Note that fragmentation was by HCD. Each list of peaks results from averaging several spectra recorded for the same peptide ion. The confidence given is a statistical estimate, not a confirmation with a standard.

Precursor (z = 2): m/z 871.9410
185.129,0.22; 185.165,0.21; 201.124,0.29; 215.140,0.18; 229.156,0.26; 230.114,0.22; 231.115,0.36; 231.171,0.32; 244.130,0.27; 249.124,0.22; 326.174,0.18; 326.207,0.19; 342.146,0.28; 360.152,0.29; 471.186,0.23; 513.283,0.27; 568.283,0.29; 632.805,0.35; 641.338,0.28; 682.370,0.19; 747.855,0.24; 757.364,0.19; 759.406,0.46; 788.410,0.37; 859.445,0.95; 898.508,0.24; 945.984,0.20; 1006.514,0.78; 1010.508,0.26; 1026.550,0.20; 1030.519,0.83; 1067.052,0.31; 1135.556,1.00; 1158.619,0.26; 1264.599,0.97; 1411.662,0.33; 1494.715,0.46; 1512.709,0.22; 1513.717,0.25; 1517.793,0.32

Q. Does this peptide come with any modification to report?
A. Nope.

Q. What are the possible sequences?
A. LRQDQFAFEEFTVL - 99%

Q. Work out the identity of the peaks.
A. internal TV (201.124); internal FT-H2O (231.115); y2 (231.171); internal FT (249.124); b4 (513.283); b9++ (568.283); b10++ (632.805); b5 (641.338); b12-H2O++ (747.855); b6 (788.410); b7 (859.445); b8 (1006.514); b9 (1135.556); b10 (1264.599); b11 (1411.662); b12-H2O (1494.715); b12 (1512.709); b12 13C (1513.717)